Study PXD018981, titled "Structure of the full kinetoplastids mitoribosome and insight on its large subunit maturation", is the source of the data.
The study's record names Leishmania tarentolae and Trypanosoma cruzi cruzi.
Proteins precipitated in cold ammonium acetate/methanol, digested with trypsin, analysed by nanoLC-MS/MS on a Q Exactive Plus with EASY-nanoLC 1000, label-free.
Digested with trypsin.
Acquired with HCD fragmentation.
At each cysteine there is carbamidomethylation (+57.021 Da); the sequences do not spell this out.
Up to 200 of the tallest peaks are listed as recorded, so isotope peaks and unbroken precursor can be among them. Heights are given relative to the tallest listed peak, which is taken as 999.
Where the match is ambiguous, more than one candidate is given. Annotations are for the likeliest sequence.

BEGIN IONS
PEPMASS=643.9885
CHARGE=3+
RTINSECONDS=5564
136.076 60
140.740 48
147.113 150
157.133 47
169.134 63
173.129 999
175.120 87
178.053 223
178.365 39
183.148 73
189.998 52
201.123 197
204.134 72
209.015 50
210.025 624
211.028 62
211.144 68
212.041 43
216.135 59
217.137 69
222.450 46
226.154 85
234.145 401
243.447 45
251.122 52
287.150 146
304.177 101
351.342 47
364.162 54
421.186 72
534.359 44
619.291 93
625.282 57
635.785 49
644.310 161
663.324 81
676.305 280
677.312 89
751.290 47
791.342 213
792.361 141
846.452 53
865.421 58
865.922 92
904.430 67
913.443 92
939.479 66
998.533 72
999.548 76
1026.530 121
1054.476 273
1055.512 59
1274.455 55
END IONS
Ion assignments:
y1 +K 147.113
y2 +G 204.134
y3 +C 364.162
y4 +G 421.186
y6 +PT 619.291
y7 +G 676.305
y8 +D 791.342
y9 +I 904.430
y17^2+ 865.421
b2 +SL 201.123
b9 913.443
b10 +I 1026.530
a2 173.129
y7 iso1 677.312
y17^2+ iso1 865.922
Proposed peptide: SLTN(-nh3)GRPGFIIDGPTGCGK
How sure: 65%
Runners-up: something else 35%
Measured neutral mass: 1928.944 Da